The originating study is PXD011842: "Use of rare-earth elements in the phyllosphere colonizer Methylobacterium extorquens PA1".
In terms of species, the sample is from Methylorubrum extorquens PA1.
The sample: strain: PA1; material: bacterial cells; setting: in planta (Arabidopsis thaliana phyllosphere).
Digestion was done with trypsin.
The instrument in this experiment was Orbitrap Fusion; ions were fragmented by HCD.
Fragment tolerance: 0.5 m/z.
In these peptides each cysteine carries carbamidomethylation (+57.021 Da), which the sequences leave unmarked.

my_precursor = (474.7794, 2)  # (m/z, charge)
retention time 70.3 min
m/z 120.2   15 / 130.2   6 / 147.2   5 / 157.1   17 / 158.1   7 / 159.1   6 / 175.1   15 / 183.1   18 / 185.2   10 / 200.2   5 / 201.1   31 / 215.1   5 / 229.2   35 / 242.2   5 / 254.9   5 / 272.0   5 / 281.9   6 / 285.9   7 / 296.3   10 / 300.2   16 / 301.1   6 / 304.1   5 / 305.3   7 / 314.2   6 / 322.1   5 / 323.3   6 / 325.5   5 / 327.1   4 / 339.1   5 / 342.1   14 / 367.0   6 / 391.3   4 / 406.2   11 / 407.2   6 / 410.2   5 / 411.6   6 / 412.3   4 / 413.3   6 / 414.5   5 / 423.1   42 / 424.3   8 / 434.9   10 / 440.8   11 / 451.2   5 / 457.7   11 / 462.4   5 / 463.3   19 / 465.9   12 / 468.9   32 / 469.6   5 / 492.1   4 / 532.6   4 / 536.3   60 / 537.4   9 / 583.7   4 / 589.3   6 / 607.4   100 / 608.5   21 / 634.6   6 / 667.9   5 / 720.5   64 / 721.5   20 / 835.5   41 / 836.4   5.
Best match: LDIALTFR
ID confidence: 99%
PTMs: none; Theoretical neutral mass: 947.5440 Da; Mass error: +0.2 ppm; Matched intensity: 65%; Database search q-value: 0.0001; Source protein: 3-dehydroquinate dehydratase (aroQ, A0A1S1P2F7); Location: 42-49
Fragment assignments: {"imm F": 120.2, "y1-H2O": 157.1, "y1": 175.1, "a2": 201.1, "b2": 229.2, "y2-NH3": 305.3, "a3": 314.2, "y2": 322.1, "b3": 342.1, "y3-NH3": 406.2, "b4": 413.3, "y3": 423.1, "y3 iso1": 424.3, "prec-H2O++": 465.9, "y4": 536.3, "y4 iso1": 537.4, "y5-H2O": 589.3, "y5": 607.4, "y5 iso1": 608.5, "y6": 720.5, "y6 iso1": 721.5, "y7": 835.5, "y7 iso1": 836.4}